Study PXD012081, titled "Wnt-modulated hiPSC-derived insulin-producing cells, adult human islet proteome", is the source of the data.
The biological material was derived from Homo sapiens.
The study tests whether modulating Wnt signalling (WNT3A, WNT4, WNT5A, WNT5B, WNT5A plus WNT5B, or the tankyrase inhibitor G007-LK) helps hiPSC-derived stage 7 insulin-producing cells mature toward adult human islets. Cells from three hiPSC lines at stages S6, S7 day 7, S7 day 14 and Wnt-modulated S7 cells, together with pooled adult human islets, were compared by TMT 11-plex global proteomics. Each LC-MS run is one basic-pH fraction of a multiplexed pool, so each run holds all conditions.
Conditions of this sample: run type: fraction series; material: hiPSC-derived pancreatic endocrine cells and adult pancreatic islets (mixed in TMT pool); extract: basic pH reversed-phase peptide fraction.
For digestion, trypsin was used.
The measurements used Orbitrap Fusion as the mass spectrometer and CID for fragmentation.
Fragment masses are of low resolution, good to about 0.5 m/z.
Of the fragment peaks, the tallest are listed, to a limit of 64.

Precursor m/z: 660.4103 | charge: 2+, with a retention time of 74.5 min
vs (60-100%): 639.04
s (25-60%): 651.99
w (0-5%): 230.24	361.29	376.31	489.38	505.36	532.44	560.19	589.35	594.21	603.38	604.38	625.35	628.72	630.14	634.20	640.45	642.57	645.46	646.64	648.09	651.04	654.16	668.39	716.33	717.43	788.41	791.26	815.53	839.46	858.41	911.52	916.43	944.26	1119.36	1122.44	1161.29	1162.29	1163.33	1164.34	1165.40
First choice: [+229.1629]-TSWINLK[+229.1629], low; alternatively [+229.1629]-VAGM[+15.9949]LAVGK[+229.1629], very low
More than one sequence is compatible with the scan.
Neutral mass: 1318.806 Da
Peak identities, assuming the first:
  604.38 b3
  376.31 y1
  717.43 b4
  603.38 y3
  489.38 y2